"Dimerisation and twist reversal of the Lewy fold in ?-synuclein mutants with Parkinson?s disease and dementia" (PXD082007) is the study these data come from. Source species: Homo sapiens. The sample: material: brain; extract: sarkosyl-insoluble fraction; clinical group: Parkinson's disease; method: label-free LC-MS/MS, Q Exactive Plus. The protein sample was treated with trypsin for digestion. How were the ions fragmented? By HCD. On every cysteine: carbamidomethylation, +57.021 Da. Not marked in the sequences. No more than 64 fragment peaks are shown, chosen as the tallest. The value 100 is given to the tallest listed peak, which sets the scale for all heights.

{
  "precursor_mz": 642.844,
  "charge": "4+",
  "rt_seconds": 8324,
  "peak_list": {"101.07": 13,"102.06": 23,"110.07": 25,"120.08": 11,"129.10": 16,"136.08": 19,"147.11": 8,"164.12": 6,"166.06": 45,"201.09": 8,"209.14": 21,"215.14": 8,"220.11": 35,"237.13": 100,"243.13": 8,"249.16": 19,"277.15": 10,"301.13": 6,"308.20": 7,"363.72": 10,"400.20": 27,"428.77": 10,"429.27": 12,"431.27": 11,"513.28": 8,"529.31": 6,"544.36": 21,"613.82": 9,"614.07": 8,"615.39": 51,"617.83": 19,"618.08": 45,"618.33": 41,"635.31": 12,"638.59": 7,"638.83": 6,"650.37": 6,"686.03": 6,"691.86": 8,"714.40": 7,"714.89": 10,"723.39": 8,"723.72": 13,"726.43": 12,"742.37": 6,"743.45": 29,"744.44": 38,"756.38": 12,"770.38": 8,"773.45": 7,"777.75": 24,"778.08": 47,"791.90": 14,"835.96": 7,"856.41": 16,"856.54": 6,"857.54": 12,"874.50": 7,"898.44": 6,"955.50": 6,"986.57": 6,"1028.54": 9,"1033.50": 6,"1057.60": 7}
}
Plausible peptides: {"VHYLEQQNKEIEAEIQ[Deamidated]ALRQK": "85%"}
PTMs: deamidation on Q16; Elemental formula: C112H182N32O37; Intensity explained: 72%; Cleavages seen: 17 of 20; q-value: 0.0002; Protein: Neurofilament medium polypeptide (NEFM, P07197); Location: 119-139; Taxon: Homo sapiens; Precursor neutral mass: 2567.347 Da; Order taken from the database: E5-Q6, N8-K9, R19-Q20
Fragment assignments: 147.11 y1+ | 431.27 y3+ | 544.36 y4+ | 615.39 y5+ | 308.20 y5++ | 744.44 y6+ | 429.27 y7++ | 986.57 y8+ | 1057.60 y9+ | 529.31 y9++ | 650.37 y11++ | 714.89 y12++ | 835.96 y14++ | 1028.54 y17++ | 686.03 y17+++ | 723.72 y18+++ | 778.08 y19+++ | 618.08 y20++++ | 237.13 b2+ | 400.20 b3+ | 513.28 b4+ | 770.38 b6+ | 898.44 b7+ | 635.31 b10++ | 691.86 b11++ | 756.38 b12++ | 791.90 b13++ | 856.41 b14++ | 129.10 y1-H2O+ | 955.50 y16-NH3++ | 209.14 a2+ | 638.59 precursor-NH3++++ | 201.09 int. EA | 249.16 int. YL-CO | 277.15 int. YL | 301.13 int. HY | 101.07 Q immonium | 102.06 E immonium | 110.07 H immonium | 136.08 Y immonium | 618.33 y20++++ M+1 | 638.83 precursor-NH3++++ M+1